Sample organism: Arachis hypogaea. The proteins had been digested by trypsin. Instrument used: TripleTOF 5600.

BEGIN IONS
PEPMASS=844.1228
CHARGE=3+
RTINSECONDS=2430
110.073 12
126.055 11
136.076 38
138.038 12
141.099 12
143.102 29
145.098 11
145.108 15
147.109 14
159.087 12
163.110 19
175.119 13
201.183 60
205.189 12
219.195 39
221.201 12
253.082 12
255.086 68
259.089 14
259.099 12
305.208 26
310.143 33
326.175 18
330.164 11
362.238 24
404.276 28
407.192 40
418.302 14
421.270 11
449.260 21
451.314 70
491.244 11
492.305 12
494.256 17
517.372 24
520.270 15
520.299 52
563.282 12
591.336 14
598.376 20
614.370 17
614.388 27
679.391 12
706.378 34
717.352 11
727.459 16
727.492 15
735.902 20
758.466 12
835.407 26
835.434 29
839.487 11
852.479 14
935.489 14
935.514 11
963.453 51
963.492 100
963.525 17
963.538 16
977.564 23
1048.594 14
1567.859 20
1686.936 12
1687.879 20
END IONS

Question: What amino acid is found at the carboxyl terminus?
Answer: Residue: lysine (K).

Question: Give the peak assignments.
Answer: 451.31: y(1) +K(+304.21); 614.39: y(2) +Y; 727.46: y(3) +L; 977.56: y(5) +SY; 1048.59: y(6) +A; 735.90: y(10)++; 1567.86: y(11) +P; 362.24: b(1) +(+304.21)-G; 449.26: b(2) +S; 520.30: b(3) +A; 706.38: b(4) +W; 835.43: b(5) +E; 963.49: b(6) +Q; 421.27: a(2); 492.31: a(3); 935.49: a(6); 407.19: int. PPPD; 494.26: int. PPDLA; 136.08: Imm-Y

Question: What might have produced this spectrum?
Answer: (+304.21)-GSAWEQPPPDLASYLYK(+304.21)
Certainty: near certain

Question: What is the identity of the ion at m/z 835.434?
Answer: The identity of the m/z 835.434 peak is b(5): the first 5 residues (GSAWE), charge 1+.

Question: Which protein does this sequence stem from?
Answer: ATP-dependent Clp protease proteolytic subunit (Ahy_B01g053523, A0A445ARW4), residues 103 to 119.

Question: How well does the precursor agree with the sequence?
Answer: Theoretical m/z 844.1194; mass error +4.0 ppm.